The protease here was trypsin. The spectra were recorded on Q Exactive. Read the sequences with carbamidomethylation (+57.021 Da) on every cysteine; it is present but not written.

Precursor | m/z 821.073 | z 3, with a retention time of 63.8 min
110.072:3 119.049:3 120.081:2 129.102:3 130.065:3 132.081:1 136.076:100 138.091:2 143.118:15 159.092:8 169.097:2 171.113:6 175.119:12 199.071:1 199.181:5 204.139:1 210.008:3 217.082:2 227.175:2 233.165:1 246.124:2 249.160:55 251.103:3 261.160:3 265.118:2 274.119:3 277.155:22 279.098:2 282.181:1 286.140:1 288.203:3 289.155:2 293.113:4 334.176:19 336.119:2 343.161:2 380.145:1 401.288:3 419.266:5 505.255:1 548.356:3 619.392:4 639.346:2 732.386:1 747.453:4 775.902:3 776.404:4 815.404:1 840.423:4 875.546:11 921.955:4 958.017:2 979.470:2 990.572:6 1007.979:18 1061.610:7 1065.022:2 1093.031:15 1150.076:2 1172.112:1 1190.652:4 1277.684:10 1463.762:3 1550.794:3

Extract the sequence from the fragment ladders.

Neutral mass 2460.197 Da (precursor m/z 821.073, 3+).

y series | from C-terminus | start H2O + H+ (19.018):
y1 175.119: +156.101 = R
y2 288.203: +113.084 = L/I
y3 401.288: +113.085 = L/I
y4 548.356: +147.068 = F
y5 619.392: +71.036 = A
y6 747.453: +128.061 = Q
y7 875.546: +128.093 = K
y8 990.572: +115.026 = D
y9 1061.610: +71.038 = A
y10 1190.652: +129.042 = E
y11 1277.684: +87.032 = S
y12 1463.762: +186.078 = W
y13 1550.794: +87.032 = S
Spacing between the final y ion and MH+: 910.41 = an unread stretch

The b series is read from the N-terminus and starts from a proton (1.007):
b2 277.155: +276.148 = a gap that could be L/I + Y
b3 334.176: +57.021 = G

Given the precursor mass, the b ion at 334.176 and the y ion at 1550.794 break bonds that are 577.24 apart: an unread stretch

Putting the steps together: <276.148>G<577.24>SWSEADKQAFLLR. This is not a full sequence. Mass does not tell L from I, so L stands for either.

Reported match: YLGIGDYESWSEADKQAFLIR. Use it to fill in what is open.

Gap 276.148 -> YL (276.147)
Gap 577.24 -> IGDYE (577.238)
Calculated mass 2460.196 Da; observed 2460.197 Da.

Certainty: 0.99
Annotation:
y1 175.119
y2 288.203
y3 401.288
y4 548.356
y5 619.392
y6 747.453
y7 875.546
y8 990.572
y9 1061.610
y10 1190.652
y11 1277.684
y11(2+) 639.346
y12 1463.762
y12(2+) 732.386
y13 1550.794
y13(2+) 775.902
y14(2+) 840.423
y15(2+) 921.955
y16(2+) 979.470
y17(2+) 1007.979
y19(2+) 1093.031
b2 277.155
b3 334.176
a2 249.160
prec-NH3(3+) 815.404
int LG-CO 143.118
int LG 171.113
int ES-H2O 199.071
int LI-CO 199.181
int ES 217.082
int LI 227.175
int FL-CO 233.165
int SW-CO 246.124
int DY-CO 251.103
int FL 261.160
int YE-CO 265.118
int SW 274.119
int DY 279.098
int IGD 286.140
int YE 293.113
int GDY 336.119
int GIGD 343.161
int YES 380.145
immonium F 120.081
immonium Y 136.076
immonium W 159.092
y13(2+)+i 776.404